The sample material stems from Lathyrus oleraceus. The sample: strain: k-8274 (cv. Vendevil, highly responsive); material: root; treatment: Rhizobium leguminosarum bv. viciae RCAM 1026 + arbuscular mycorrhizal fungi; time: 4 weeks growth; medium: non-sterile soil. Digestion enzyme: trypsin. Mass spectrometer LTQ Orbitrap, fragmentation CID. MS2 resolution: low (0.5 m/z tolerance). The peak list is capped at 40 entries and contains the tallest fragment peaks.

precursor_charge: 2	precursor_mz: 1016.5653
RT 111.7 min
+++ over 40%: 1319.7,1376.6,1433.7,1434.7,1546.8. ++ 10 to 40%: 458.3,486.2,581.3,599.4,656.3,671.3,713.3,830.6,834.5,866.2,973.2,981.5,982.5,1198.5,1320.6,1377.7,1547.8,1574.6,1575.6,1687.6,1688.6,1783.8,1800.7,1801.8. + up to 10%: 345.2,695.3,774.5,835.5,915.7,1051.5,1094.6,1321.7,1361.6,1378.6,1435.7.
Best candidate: DSVAILGGPQLFYNVLLGR
Confidence in the match: 0.99
Next best: none close
Modified residues: none | Elemental formula: C94H150N24O26 | Precursor mass error: +0.4 ppm | Share of listed intensity explained: 85% | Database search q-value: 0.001 | Measured neutral mass: 2031.116 Da | Residues the ladder does not order: D1-S2, P9-Q10, N14-V15, L17-R19
Fragment matches:
345.2  y3
458.3  y4
486.2  b5
581.3  b6-H2O
599.4  b6
656.3  b7
671.3  y6
695.3  b8-H2O
713.3  b8
830.6  y15(2+)
834.5  y7
835.5  y7 M+1
866.2  y16(2+)
915.7  y17(2+)
981.5  y8
982.5  y8 M+1
1051.5  b11
1094.6  y9
1198.5  b12
1319.7  y11
1320.6  y11 M+1
1361.6  b13
1376.6  y12
1377.7  y12 M+1
1433.7  y13
1434.7  y13 M+1
1546.8  y14
1547.8  y14 M+1
1574.6  b15
1575.6  b15 M+1
1783.8  b17-NH3